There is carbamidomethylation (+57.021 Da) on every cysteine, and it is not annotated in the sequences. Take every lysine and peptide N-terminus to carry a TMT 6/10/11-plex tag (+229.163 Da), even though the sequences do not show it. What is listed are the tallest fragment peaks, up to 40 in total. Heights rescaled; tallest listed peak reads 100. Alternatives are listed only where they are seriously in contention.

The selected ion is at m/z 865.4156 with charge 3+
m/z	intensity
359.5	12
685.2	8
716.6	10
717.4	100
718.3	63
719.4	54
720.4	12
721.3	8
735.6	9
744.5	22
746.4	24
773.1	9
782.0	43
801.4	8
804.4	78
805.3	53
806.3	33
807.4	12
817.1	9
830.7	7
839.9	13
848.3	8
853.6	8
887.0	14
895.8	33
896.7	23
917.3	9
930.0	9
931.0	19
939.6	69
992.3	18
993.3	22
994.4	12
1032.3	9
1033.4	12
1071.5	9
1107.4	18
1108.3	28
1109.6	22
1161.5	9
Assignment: ETCVSGEDPTQ[Deamidated]GADLSPDEK
Match confidence: likely
Other contenders: ETCVSGEDPTQGADLSPDEK isolated at M+1 (long shot)
Observed mass: 2593.225 Da
Peaks accounted for (first sequence): [(717.4, "y4"), (744.5, "y12²⁺"), (746.4, "b12²⁺"), (773.1, "b13-H2O²⁺"), (782.0, "b13²⁺"), (804.4, "y5"), (887.0, "b15-H2O²⁺"), (895.8, "b15²⁺"), (917.3, "y6"), (939.6, "b16²⁺"), (992.3, "b7"), (1032.3, "y7"), (1107.4, "b8")]

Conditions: Species sampled: Homo sapiens. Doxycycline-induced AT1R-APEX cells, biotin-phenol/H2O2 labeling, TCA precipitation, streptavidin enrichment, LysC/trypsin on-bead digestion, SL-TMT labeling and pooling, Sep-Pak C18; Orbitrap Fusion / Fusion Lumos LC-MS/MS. Recorded for this sample: material: cells (streptavidin-enriched proximity-labeled proteins); genotype: doxycycline-inducible AT1R-APEX overexpression; extract: biotin-streptavidin enrichment; method: TMT multiplexed labeling, Orbitrap. The peptides come from proteins digested with trypsin. The data were collected using CID fragmentation. Fragments were measured at unit resolution, so match them within 0.5 m/z.